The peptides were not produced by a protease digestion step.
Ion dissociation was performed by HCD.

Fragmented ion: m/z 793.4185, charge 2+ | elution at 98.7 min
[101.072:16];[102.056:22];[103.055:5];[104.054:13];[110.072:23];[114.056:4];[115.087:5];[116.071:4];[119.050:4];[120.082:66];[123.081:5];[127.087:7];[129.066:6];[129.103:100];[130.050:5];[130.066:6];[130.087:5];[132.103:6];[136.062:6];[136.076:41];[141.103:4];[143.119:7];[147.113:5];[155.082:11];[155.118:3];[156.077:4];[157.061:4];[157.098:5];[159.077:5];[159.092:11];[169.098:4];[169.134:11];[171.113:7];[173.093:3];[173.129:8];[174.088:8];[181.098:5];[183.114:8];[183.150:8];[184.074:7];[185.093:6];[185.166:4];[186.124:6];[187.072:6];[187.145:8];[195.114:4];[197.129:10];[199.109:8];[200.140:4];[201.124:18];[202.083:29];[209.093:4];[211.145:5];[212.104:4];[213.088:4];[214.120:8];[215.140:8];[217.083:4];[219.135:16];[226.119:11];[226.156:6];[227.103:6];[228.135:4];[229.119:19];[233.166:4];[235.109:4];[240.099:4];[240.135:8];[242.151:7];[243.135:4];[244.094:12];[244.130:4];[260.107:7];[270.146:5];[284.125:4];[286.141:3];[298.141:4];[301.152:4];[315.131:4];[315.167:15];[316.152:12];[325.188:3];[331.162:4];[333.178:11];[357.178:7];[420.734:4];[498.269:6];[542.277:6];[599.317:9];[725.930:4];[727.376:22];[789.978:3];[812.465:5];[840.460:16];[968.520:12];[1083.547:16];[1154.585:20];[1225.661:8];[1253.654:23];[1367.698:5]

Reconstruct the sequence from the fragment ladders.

The precursor m/z of 793.4185 at charge 2+ translates to a neutral mass of 1584.822 Da.

The y-ion series, read from the C-terminus, with a start of 19.018 (water plus a proton):
y1 132.103: +113.085 = L/I
y2 219.135: +87.032 = S
y3 333.178: +114.043 = N
Gap from the last y ion to MH+: 1252.65 = a gap that this step does not resolve

b ladder as read from the N-terminus, with a proton (1.007) as the base:
b1 114.056: +113.049 = A with the terminal +42.01
b? 498.269: +384.213 = a gap that this step does not resolve
b? 599.317: +101.048 = T
b? 727.376: +128.059 = Q
b? 840.460: +113.084 = L/I
b? 968.520: +128.060 = Q
b? 1083.547: +115.027 = D
b? 1154.585: +71.038 = A
b? 1253.654: +99.069 = V
b? 1367.698: +114.044 = N
Difference between MH+ less water and the last b ion: 200.12 = a gap, perhaps L/I + S, or T + V

That gives [Acetyl]-A[384.213 Da]TQLQDAVNSL; these steps do not settle the rest. Mass does not tell L from I, so L stands for either.

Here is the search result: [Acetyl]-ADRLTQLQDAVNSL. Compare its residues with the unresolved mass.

384.213 Da is DRL, whose residues add up to 384.212.
Its calculated mass is 1584.811 Da, and the precursor gives 1584.822.

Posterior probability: 99%
Interpreted peaks:
y1: 132.103
y2: 219.135
y3: 333.178
b1: 114.056
b4: 498.269
b5: 599.317
b6: 727.376
b7: 840.460
b7 2+: 420.734
b8: 968.520
b9: 1083.547
b9 2+: 542.277
b10: 1154.585
b11: 1253.654
b12: 1367.698
y2-H2O: 201.124
y3-H2O: 315.167
y3-NH3: 316.152
a7: 812.465
a11: 1225.661
int. DAV: 286.141
int. VNS: 301.152
int. QDA: 315.131
int. LQD: 357.178
imm. Q: 101.072